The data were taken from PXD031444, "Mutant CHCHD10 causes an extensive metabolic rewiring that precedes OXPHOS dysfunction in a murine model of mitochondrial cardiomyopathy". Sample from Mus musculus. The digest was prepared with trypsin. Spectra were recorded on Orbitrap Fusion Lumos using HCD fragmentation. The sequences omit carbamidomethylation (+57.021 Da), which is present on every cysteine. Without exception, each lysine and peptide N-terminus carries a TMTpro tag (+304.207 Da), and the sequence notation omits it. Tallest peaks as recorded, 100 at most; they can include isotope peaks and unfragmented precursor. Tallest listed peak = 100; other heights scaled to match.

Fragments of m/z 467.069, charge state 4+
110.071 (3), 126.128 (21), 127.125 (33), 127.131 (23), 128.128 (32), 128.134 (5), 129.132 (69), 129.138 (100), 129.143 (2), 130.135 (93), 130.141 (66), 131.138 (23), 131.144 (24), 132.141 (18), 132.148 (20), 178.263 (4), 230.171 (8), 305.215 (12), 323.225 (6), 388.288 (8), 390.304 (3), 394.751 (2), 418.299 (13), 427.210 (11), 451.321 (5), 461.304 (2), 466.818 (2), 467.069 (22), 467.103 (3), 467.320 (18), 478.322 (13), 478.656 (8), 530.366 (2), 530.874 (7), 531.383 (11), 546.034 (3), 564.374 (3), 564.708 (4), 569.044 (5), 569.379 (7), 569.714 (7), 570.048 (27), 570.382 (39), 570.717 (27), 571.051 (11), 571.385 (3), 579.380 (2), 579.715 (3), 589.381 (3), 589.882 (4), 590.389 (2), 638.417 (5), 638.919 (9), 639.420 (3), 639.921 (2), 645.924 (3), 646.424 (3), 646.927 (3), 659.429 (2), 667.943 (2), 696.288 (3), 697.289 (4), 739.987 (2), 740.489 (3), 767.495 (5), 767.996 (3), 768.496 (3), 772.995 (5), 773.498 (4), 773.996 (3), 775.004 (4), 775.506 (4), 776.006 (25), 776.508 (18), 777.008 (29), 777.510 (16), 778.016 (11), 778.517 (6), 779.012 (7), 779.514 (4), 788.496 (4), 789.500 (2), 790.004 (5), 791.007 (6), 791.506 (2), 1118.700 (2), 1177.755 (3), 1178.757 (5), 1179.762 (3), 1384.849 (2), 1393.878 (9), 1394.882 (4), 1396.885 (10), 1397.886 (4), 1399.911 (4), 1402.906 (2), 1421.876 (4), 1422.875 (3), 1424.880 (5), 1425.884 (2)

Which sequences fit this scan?
ILPKPTRK
Certainty: very strong, 98%

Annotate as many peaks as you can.
126.128	reporter ion
127.125	reporter ion
127.131	reporter ion
128.128	reporter ion
128.134	reporter ion
129.132	reporter ion
129.138	reporter ion
129.143	reporter ion
130.135	reporter ion
130.141	reporter ion
131.138	reporter ion
131.144	reporter ion
132.141	reporter ion
132.148	reporter ion
305.215	intact tag
390.304	a1
394.751	y4-NH3 2+
418.299	b1
451.321	y1
467.069	precursor 4+
467.320	precursor 4+ isotope
530.874	b4 2+
531.383	b2
659.429	y6-NH3 2+
667.943	y6 2+
788.496	y4-NH3
789.500	y4-NH3 isotope

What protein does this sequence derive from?
Small ribosomal subunit protein eS7 (Rps7, P62082), residues 100 to 107.